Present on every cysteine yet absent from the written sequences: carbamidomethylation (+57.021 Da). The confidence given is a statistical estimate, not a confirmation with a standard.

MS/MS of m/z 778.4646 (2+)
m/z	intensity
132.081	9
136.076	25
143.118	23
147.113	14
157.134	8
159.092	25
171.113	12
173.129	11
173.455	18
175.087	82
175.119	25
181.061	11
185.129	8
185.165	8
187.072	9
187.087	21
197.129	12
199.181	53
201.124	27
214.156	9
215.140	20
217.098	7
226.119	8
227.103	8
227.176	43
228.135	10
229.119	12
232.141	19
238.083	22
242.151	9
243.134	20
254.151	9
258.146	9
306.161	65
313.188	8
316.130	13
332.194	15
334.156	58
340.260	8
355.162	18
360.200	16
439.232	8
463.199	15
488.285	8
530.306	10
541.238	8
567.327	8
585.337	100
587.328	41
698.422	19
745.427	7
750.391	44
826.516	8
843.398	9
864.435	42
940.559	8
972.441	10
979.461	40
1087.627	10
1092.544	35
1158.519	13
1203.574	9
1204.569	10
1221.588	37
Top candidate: LILEFNKLPGVGQK (very strong)
PTMs: none
Elemental formula: C73H122N18O19
Monoisotopic mass: 1554.9134 Da
Precursor mass error: +0.8 ppm
Cleavages seen: 10 of 13
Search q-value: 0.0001
Taxon: Fusobacterium nucleatum
Peak identities:
ion	m/z
y1	147.113
a2	199.181
b2	227.176
internal PGV	254.151
y2-NH3	258.146
y3	332.194
b3	340.260
internal PGVGQ	439.232
y5	488.285
y6	585.337
y7	698.422
y8	826.516
y9	940.559
y10	1087.627

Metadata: The biological source of the sample is Fusobacterium nucleatum subsp. nucleatum ATCC 23726. Conditions of this sample: strain: ATCC 23726; material: cells; genome: NZ_CP028109.1. Digestion: trypsin. Spectra were recorded on Orbitrap Fusion using HCD fragmentation.